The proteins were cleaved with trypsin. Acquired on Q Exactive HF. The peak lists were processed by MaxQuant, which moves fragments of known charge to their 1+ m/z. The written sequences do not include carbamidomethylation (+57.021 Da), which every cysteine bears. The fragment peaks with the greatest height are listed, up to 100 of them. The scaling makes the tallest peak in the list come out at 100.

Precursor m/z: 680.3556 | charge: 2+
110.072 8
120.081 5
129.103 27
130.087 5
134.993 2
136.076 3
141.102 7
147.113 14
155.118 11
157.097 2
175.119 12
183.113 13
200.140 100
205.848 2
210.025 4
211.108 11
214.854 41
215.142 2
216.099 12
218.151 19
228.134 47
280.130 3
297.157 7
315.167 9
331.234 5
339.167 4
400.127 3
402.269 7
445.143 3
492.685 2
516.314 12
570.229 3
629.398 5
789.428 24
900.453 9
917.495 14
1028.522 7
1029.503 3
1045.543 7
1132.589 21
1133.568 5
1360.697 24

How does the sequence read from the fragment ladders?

Precursor at m/z 680.3556 and 2+, hence neutral mass 1358.697 Da.

We read the y series from the C-terminus, starting from water plus a proton (19.018):
y1 147.113: +128.095 = K
y2 218.151: +71.038 = A
y3 331.234: +113.083 = L/I
y4 402.269: +71.035 = A
y5 516.314: +114.045 = N
y6 629.398: +113.084 = L/I
y7 789.428: +160.030 = C(+57.02)
y8 917.495: +128.067 = Q
y9 1045.543: +128.048 = Q
y10 1132.589: +87.046 = S
End of the y ladder to MH+: 227.11 = maybe L/I + N, or Q + V; order not shown

The b ions, taken from the N-terminus, build up from a proton (1.007):
b2 228.134: +227.127 = maybe A + R, or L/I + N, or Q + V; order not shown
b3 315.167: +87.033 = S

What the steps support is [227.127 Da]SQQCLNALAK; they leave the rest open. Read L as L or I.

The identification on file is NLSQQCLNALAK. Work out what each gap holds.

227.127 = NL (calculated 227.127)
Its calculated mass is 1358.698 Da, and the precursor gives 1358.697.

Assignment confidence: 99%
Fragment ions:
mz,ion
129.103,y1-H2O
130.087,y1-NH3
147.113,y1
200.140,a2
211.108,b2-NH3
216.099,internal SQ
218.151,y2
228.134,b2
297.157,b3-H2O
315.167,b3
331.234,y3
402.269,y4
516.314,y5
629.398,y6
789.428,y7
900.453,y8-NH3
917.495,y8
1028.522,y9-NH3
1045.543,y9
1132.589,y10